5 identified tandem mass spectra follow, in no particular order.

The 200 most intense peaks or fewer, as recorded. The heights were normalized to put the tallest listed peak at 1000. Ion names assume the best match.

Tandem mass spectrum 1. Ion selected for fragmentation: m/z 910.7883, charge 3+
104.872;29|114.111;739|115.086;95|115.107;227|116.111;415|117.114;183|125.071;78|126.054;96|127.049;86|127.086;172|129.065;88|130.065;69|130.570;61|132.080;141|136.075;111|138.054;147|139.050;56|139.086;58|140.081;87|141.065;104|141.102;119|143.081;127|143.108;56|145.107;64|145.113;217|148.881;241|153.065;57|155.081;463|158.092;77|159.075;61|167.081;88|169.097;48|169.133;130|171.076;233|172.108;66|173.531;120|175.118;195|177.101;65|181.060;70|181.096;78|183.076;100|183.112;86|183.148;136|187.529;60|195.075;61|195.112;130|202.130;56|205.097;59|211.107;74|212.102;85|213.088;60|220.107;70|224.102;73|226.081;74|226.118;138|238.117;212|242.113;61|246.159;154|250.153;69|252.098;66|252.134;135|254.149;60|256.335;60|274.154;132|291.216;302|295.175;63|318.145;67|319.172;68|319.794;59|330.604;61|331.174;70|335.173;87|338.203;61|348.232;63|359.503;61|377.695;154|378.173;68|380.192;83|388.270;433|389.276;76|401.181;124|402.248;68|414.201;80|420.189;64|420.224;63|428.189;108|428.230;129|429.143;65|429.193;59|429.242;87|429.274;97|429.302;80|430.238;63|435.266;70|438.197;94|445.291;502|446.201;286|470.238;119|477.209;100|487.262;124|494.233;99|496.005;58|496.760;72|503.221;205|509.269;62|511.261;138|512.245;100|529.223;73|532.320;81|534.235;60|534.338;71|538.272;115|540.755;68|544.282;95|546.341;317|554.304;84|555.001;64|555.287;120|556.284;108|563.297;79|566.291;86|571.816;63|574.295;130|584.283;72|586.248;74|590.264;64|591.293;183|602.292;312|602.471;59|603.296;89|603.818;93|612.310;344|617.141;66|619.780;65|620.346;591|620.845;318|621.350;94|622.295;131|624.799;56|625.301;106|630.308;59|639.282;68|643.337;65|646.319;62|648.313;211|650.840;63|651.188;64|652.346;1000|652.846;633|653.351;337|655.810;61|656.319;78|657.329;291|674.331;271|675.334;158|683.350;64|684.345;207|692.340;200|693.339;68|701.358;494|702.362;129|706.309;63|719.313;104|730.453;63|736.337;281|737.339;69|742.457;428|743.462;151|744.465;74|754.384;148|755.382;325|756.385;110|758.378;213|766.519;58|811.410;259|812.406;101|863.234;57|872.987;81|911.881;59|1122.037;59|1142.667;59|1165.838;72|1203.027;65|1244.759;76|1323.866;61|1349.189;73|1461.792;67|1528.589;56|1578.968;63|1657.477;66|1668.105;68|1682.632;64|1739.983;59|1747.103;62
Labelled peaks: 652.346 [y11^2+], 114.111 [tag reporter], 652.846 [y11^2+ isotope], 620.346 [y11-CH4SO^2+], 445.291 [y3], 388.270 [y2], 742.457 [y6], 116.111 [tag reporter], 653.351 [y11^2+ 2nd isotope], 620.845 [y11-CH4SO^2+ isotope], 546.341 [y4], 291.216 [y1], 674.331 [b5-H2O], 115.107 [tag reporter], 692.340 [b5], 591.293 [b4], 117.114 [tag reporter], 675.334 [b5-H2O isotope], 246.159 [a1], 743.462 [y6 isotope], 226.118 [internal-PGA], 252.134 [internal-PPG], 274.154 [b1], 428.230 [b3], 555.287 [y9^2+], 136.075 [immonium Y], 621.350 [y11-CH4SO^2+ 2nd isotope], 603.818 [y10^2+], 380.192 [internal-PPGAG], 563.297 [a4], 389.276 [y2 isotope], 744.465 [y6 2nd isotope], 693.339 [b5 isotope], 318.145 [internal-PGY], 643.337 [y11-H2O^2+]
Possible identities:
#1 (itraq4)-EPGYTPPGAGNQNPPGM(ox)YPVTGPK(itraq4) | 98%

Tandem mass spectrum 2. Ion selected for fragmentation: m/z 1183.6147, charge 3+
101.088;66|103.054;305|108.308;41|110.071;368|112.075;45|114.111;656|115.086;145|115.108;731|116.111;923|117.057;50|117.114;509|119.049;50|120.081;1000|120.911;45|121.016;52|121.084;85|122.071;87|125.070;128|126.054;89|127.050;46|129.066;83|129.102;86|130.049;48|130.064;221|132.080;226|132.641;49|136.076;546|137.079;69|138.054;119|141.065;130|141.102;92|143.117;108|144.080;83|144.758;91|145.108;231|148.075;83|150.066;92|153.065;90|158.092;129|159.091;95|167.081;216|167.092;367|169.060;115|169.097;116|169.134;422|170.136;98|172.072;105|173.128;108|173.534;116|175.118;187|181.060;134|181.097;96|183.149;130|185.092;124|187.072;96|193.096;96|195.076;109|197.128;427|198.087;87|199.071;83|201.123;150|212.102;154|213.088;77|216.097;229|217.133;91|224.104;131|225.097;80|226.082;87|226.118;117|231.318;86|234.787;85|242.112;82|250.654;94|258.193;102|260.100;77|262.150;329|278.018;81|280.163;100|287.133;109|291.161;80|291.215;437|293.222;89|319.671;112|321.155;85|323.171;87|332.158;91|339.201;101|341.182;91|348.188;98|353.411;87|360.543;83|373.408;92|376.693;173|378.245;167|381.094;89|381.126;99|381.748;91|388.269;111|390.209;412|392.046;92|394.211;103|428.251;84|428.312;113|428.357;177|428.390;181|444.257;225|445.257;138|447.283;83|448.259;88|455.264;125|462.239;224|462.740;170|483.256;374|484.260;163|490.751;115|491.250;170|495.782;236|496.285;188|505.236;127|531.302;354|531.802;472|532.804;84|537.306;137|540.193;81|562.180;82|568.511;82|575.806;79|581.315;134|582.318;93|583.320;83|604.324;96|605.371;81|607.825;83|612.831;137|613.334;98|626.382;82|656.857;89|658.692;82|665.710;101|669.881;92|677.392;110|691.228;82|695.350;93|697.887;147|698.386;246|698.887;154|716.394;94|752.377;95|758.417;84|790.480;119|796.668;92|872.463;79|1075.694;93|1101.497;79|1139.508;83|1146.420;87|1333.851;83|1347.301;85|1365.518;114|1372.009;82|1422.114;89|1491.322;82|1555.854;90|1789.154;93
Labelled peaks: 120.081 [immonium F], 116.111 [tag reporter], 115.108 [tag reporter], 114.111 [tag reporter], 136.076 [immonium Y], 117.114 [tag reporter], 531.802 [b7^2+ isotope], 390.209 [y3], 483.256 [internal-PVTNA], 531.302 [b7^2+], 698.386 [b10^2+ isotope], 495.782 [b6^2+], 496.285 [b6^2+ isotope], 175.118 [y1], 484.260 [internal-PVTNA isotope], 698.887 [b10^2+ 2nd isotope], 697.887 [b10^2+], 612.831 [b8^2+], 158.092 [y1-NH3], 505.236 [y4], 790.480 [b4], 677.392 [b3], 339.201 [b3^2+], 613.334 [b8^2+ isotope], 604.324 [b8-NH3^2+], 121.084 [immonium F isotope], 137.079 [immonium Y isotope]
Possible identities:
#1 (itraq4)-MK(itraq4)EIAEAYLGYPVTNAVITVPAYFNDSQR | 90%

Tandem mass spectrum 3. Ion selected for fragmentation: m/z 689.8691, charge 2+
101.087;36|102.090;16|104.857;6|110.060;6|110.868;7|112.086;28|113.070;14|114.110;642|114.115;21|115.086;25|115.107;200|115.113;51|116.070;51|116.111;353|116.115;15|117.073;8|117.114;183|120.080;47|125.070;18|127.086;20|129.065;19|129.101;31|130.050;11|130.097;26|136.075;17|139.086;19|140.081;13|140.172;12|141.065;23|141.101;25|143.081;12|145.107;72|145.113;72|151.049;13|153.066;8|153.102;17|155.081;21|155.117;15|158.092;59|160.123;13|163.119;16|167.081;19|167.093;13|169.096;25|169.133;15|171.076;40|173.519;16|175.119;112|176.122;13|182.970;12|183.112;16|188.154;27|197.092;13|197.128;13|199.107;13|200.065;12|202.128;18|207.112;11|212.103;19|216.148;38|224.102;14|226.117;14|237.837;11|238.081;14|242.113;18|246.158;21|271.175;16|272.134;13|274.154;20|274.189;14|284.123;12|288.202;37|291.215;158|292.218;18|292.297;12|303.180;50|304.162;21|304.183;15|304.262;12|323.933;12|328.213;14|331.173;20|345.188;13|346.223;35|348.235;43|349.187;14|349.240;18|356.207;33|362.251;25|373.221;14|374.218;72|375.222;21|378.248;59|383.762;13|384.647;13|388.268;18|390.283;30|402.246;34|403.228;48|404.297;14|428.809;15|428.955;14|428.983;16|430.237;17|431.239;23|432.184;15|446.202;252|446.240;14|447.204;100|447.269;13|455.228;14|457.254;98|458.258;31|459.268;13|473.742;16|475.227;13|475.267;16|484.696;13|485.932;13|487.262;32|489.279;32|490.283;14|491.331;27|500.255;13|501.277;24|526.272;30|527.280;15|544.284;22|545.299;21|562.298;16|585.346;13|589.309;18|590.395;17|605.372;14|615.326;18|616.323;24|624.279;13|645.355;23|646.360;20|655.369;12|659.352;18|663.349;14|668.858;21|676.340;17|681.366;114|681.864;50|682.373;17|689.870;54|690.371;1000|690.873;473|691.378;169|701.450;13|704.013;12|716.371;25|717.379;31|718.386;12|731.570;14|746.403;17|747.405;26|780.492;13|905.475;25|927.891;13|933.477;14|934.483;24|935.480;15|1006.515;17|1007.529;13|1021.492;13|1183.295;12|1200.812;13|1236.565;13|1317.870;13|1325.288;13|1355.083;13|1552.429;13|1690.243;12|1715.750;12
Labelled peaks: 114.110 [tag reporter], 116.111 [tag reporter], 115.107 [tag reporter], 117.114 [tag reporter], 681.366 [parent-NH3^2+], 175.119 [y1], 457.254 [b4-H2O], 374.218 [b3], 158.092 [y1-NH3], 689.870 [parent^2+], 115.113 [tag reporter], 681.864 [parent-NH3^2+ isotope], 303.180 [b2], 403.228 [y3], 216.148 [b1], 346.223 [a3], 356.207 [b3-H2O], 458.258 [b4-H2O isotope], 112.086 [immonium R-NH3], 188.154 [a1], 716.371 [b7-H2O], 645.355 [y5], 544.284 [b5-H2O], 375.222 [b3 isotope], 114.115 [tag reporter], 615.326 [b6-H2O], 746.403 [y6], 562.298 [b5], 475.267 [b4], 116.115 [tag reporter], 304.183 [b2 isotope], 176.122 [y1 isotope], 272.134 [y2-H2O], 447.269 [a4]
Possible identities:
#1 (itraq4)-ASATSATLELDR | 99%

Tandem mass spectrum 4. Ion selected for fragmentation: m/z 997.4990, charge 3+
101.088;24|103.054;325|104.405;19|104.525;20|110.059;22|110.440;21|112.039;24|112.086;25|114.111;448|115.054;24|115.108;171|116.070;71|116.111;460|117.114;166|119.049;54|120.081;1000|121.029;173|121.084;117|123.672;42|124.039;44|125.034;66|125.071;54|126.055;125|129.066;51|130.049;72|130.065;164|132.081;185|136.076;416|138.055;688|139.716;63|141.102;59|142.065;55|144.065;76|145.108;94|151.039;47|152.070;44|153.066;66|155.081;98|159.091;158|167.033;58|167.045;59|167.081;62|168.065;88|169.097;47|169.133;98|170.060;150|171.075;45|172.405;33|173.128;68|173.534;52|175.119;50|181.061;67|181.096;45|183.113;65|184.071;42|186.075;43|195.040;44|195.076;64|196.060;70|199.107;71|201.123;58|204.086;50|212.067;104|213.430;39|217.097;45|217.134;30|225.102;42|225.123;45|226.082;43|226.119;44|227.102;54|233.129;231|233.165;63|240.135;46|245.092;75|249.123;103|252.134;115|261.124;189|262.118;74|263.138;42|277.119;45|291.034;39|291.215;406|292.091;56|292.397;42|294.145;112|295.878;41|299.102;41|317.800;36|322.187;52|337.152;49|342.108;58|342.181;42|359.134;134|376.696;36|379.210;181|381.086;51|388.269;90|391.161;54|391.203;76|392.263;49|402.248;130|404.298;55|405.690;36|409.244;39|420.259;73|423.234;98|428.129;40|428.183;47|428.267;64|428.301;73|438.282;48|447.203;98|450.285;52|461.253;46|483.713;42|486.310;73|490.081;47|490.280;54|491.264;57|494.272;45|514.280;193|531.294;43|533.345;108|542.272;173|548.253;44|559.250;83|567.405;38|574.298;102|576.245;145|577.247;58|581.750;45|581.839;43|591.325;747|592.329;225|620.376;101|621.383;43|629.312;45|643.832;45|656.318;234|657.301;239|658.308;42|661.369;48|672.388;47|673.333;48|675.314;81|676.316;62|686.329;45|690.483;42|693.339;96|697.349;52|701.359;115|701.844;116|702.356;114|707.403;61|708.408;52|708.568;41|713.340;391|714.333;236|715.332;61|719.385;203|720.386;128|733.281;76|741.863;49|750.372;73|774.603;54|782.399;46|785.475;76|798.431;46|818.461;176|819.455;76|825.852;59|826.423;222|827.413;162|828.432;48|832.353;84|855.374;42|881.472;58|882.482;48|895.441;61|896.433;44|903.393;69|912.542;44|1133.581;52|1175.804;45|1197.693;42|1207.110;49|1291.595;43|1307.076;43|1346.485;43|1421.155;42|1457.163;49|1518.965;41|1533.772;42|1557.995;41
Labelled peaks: 120.081 [immonium F], 591.325 [y5], 116.111 [tag reporter], 114.111 [tag reporter], 136.076 [immonium Y], 713.340 [b5], 656.318 [b4], 592.329 [y5 isotope], 826.423 [b6], 719.385 [y6], 514.280 [a3], 379.210 [b2], 818.461 [y7], 542.272 [b3], 115.108 [tag reporter], 117.114 [tag reporter], 159.091 [immonium W], 576.245 [internal-PYWE], 720.386 [y6 isotope], 121.084 [immonium F isotope], 574.298 [y5-NH3], 423.234 [y3], 447.203 [internal-PYW], 145.108 [whole tag], 675.314 [internal-PYWEV], 676.316 [internal-PYWEV isotope], 895.441 [b7-H2O], 577.247 [internal-PYWE isotope], 322.187 [y2], 1133.581 [y9], 697.349 [y11^2+], 175.119 [y1], 798.431 [a6], 494.272 [y4], 896.433 [b7-NH3], 112.086 [immonium R-NH3]
Possible identities:
#1 (itraq4)-AYYNGISLFNNPVPYWEVQPATFR | 99%

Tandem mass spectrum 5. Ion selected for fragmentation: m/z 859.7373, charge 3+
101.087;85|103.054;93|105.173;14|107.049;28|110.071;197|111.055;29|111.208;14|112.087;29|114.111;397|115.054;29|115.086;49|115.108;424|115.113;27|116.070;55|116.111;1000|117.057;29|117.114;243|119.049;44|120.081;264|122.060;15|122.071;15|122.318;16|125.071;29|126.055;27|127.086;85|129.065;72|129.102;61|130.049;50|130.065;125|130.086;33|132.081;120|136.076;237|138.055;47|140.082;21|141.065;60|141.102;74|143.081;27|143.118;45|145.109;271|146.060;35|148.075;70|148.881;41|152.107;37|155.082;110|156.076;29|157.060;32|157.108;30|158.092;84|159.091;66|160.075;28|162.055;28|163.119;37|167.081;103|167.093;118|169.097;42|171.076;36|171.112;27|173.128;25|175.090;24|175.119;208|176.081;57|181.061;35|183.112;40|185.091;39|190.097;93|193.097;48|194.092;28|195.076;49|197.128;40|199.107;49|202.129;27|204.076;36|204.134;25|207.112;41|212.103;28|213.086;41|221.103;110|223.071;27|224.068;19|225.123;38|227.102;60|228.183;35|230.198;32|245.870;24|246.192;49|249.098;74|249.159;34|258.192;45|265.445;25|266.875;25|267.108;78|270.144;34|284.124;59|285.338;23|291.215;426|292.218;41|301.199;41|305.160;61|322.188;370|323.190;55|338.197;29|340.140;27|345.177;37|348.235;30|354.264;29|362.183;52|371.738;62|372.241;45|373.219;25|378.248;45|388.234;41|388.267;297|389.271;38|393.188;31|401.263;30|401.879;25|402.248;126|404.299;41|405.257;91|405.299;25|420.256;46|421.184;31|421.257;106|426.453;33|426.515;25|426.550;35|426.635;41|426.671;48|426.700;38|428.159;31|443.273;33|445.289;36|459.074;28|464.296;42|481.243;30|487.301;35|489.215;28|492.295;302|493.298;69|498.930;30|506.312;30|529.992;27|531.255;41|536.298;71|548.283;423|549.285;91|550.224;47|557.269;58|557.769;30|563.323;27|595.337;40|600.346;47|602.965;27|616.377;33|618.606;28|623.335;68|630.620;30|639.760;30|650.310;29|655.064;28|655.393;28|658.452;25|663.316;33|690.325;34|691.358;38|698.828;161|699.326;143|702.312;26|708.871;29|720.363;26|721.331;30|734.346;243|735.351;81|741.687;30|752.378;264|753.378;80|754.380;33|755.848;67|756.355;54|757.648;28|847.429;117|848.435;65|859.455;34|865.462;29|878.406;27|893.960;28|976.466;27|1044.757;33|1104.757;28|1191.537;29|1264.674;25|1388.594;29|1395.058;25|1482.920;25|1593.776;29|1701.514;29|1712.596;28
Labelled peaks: 116.111 [tag reporter], 115.108 [tag reporter], 548.283 [y4], 114.111 [tag reporter], 322.188 [y2], 492.295 [b3], 145.109 [whole tag], 752.378 [b5], 120.081 [immonium F], 117.114 [tag reporter], 734.346 [y6], 136.076 [immonium Y], 175.119 [y1], 110.071 [immonium H], 698.828 [y12^2+], 699.326 [y12^2+ isotope], 847.429 [y7], 155.082 [internal-PG], 421.257 [b2], 549.285 [y4 isotope], 127.086 [internal-PG-CO], 158.092 [y1-NH3], 735.351 [y6 isotope], 753.378 [b5 isotope], 267.108 [internal-EH], 249.098 [internal-EH-H2O], 493.298 [b3 isotope], 623.335 [b4], 755.848 [y13^2+], 848.435 [y7 isotope], 305.160 [y2-NH3], 227.102 [internal-EP], 284.124 [internal-PGE], 557.269 [y9^2+], 323.190 [y2 isotope], 756.355 [y13^2+ isotope], 199.107 [internal-EP-CO], 550.224 [internal-PGEHE], 143.118 [internal-LG-CO], 258.192 [b1], 464.296 [a3], 531.255 [y4-NH3], 595.337 [a4], 754.380 [b5 2nd isotope], 230.198 [a1], 421.184 [internal-PGEH], 557.769 [y9^2+ isotope], 157.108 [y1-H2O], 112.087 [immonium R-NH3], 865.462 [b6], 212.103 [internal-NP], 976.466 [y8], 115.113 [tag reporter], 171.112 [internal-LG]
Possible identities:
#1 (itraq4)-IYAMEISDNPGEHELGEPEFR | 99%

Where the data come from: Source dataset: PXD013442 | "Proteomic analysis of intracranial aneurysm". organism=Homo sapiens. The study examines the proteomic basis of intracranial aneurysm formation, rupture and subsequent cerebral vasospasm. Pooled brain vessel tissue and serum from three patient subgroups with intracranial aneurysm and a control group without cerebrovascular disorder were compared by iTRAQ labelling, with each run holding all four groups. Sample conditions: material: brain vessel tissue; groups in itraq mix: control and three intracranial aneurysm subgroups (pooled). Protease: trypsin. The fragmentation method was HCD, and the measurements were made on LTQ Orbitrap.